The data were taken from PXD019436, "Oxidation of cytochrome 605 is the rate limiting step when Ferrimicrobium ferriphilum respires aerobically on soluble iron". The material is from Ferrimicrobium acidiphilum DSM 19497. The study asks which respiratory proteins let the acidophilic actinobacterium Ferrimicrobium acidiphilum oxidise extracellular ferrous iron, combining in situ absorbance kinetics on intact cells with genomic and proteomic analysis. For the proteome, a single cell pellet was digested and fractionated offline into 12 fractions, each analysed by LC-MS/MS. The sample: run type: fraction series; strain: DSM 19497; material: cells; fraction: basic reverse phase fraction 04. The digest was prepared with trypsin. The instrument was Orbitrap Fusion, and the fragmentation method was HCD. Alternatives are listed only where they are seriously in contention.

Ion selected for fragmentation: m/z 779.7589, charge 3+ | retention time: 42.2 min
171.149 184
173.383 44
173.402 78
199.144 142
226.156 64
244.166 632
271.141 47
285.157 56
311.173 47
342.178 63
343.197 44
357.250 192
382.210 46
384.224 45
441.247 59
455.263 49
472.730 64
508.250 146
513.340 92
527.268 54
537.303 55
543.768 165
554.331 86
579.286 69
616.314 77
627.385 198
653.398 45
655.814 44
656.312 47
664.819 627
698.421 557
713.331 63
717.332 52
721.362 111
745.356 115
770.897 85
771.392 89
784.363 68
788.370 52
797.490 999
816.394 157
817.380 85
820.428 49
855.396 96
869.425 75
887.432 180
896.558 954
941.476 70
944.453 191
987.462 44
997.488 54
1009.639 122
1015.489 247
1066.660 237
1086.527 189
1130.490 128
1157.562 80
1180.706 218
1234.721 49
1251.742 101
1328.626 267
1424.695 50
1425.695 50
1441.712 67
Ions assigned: 797.490 (y8); 896.558 (y9); 244.166 (y2); 698.421 (y7); 1328.626 (b16); 1015.489 (b12); 1066.660 (y11); 1180.706 (y12); 627.385 (y6); 357.250 (y3); 944.453 (b11); 1086.527 (b13); 171.149 (a2); 887.432 (b10); 816.394 (b9); 199.144 (b2); 1009.639 (y10); 745.356 (b8); 1251.742 (y13); 513.340 (y5); 1157.562 (b14); 616.314 (b7); 869.425 (b10-H2O); 1441.712 (b17); 226.156 (y2-H2O); 342.178 (internal VANG); 285.157 (internal NGL); 527.268 (b6-H2O); 997.488 (b12-H2O); 1425.695 (b17-NH3 13C); 1424.695 (b17-NH3); 1234.721 (y13-NH3); 271.141 (internal NGV); 384.224 (internal NGLV); 343.197 (b4)
First choice: VVGSMAAEAAGAAANGLVVANGVIPK
ID confidence: 99%
Modifications: none; Monoisotopic mass: 2336.2522 Da; Precursor error: +1.1 ppm; Share of listed intensity explained: 72%; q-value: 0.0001; Source protein: NMT1/THI5 like protein (FEAC_16880, A0A0D8FTJ8); Species: Ferrimicrobium acidiphilum